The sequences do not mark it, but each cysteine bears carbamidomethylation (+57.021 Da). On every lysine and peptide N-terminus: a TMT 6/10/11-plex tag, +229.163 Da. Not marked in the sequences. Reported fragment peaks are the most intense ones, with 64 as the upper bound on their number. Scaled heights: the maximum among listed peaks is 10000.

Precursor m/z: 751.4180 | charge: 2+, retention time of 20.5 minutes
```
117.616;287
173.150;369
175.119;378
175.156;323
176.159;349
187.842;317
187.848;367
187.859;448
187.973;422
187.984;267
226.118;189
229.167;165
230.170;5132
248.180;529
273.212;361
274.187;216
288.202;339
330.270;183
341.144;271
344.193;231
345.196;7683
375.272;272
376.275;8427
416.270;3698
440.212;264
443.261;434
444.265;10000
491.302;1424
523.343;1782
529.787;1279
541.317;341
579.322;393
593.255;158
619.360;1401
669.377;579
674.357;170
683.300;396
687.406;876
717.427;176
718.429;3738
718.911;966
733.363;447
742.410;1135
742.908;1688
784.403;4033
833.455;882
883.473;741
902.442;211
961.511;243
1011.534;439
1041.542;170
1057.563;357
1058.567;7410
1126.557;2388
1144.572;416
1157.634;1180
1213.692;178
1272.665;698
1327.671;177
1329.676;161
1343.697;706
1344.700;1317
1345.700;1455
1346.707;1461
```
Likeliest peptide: DVPQDVQDK
Certainty: secure, 99%
Alternatives: none
Molecular formula: C59[13C]8H110N14[15N]2O22 | Precursor mass error: +1.6 ppm | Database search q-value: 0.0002 | Precursor neutral mass: 1500.821 Da
Fragment ions:
376.275  y1
491.302  y2
619.360  y3
718.429  y4
833.455  y5
961.511  y6
1058.567  y7
529.787  y7^2
1157.634  y8
579.322  y8^2
345.196  b1
444.265  b2
541.317  b3
669.377  b4
784.403  b5
883.473  b6
1011.534  b7
1126.557  b8
1041.542  y7-17
416.270  a2
742.410  p-18^2
742.908  p-17^2
226.118  internal-PQ
341.144  internal-PQD
440.212  internal-VPQD
683.300  internal-PQDVQD
230.170  cleaved tag

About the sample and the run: Organism: Oceanidesulfovibrio marinus. Recorded for this sample: run type: fraction series; strain: CS1; material: cells. Protein digestion was performed with trypsin. Instrument used: Q Exactive Plus. Fragmentation used: HCD.